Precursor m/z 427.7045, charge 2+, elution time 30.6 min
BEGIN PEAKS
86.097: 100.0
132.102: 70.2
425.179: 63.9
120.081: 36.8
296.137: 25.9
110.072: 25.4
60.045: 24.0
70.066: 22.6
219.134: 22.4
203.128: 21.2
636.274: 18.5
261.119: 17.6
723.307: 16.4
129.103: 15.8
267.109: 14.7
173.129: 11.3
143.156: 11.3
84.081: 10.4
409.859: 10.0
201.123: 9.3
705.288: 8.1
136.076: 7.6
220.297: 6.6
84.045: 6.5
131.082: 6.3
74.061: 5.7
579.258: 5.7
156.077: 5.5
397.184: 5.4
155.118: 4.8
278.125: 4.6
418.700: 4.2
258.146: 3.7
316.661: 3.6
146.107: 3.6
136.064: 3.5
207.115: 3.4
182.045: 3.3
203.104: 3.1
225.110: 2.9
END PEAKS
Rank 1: SAHEPGGSL - high
Elemental formula: C35H55N11O14 | Calculated mass: 853.3930 Da | Intensity explained: 71% | Cleavages seen: 5 of 8 | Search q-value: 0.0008 | From protein: Transcription factor 20 (TCF20, Q9UGU0) | Protein positions: 852-860 | Organism: Homo sapiens | Residues whose order the peaks leave open: S1-H3, P5-G6
Peaks accounted for: y1 (132.102), y2 (219.134), b3 (296.137), b4 (425.179), b6 (579.258), b7 (636.274), b8 (723.307), y2-18 (201.123), y3-18 (258.146), b3-18 (278.125), b8-18 (705.288), a1 (60.045), a2 (131.082), a4 (397.184), precursor-18^2 (418.700), int. HE (267.109), immonium P (70.066), immonium E-18 (84.045), immonium L/I (86.097), immonium H (110.072)

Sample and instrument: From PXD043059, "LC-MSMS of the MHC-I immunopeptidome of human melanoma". Biological source: Homo sapiens. Sample conditions: extract: MHC class I immunoprecipitated peptides. Peptides analyzed as is, no protease digest. The measurements were made on orbitrap.